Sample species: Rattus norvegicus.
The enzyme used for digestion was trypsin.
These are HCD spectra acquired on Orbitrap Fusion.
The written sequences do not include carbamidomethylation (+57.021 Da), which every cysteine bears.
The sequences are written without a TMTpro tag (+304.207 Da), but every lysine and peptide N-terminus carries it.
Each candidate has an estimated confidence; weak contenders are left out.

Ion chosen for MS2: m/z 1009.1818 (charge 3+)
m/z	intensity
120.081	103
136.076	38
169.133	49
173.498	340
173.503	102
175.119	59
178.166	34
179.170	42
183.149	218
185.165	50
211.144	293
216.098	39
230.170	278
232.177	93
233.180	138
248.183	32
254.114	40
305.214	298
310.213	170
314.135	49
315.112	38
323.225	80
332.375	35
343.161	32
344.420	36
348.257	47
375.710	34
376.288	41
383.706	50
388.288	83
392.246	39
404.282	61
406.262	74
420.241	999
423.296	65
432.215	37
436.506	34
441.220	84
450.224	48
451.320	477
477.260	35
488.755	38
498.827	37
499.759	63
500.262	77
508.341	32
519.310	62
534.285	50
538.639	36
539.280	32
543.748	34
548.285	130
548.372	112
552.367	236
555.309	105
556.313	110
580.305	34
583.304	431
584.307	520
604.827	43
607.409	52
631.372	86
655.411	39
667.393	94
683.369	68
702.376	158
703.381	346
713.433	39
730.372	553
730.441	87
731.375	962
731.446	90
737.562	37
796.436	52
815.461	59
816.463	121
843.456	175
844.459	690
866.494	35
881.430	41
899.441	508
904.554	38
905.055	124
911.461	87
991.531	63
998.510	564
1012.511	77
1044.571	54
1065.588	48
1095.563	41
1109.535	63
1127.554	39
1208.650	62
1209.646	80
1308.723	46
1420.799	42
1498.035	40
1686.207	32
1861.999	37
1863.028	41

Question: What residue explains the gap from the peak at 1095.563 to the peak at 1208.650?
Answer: The gap amounts to 113.087; the matching residue is leucine or isoleucine (L/I) at residue mass 113.084.

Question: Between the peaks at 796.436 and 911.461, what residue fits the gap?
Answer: For a gap of 115.025, the match is aspartate (D), with residue mass 115.027.

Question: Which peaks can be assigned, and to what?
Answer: {"120.081": "imm F", "136.076": "imm Y", "305.214": "whole tag", "310.213": "int VPL", "406.262": "b1", "423.296": "int PLVL", "451.320": "y1", "552.367": "y2", "667.393": "y3", "683.369": "b3", "796.436": "y4", "881.430": "b5-H2O", "899.441": "b5", "911.461": "y5", "998.510": "b6", "1012.511": "y6", "1095.563": "b7", "1109.535": "y7-NH3", "1208.650": "b8", "1209.646": "b8 isotope", "1420.799": "b10"}

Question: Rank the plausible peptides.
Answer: TYNTDVPLVLMNSFNTDEDTK
Reliability: almost certain, 99%

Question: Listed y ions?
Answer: y1, y2, y3, y4, y5 and y6.

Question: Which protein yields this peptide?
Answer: UTP--glucose-1-phosphate uridylyltransferase (Ugp2, A0A9K3Y8H8), residues 152 to 172.

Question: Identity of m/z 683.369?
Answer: At m/z 683.369: b3, corresponding to the first 3 residues (TYN), charge 1+.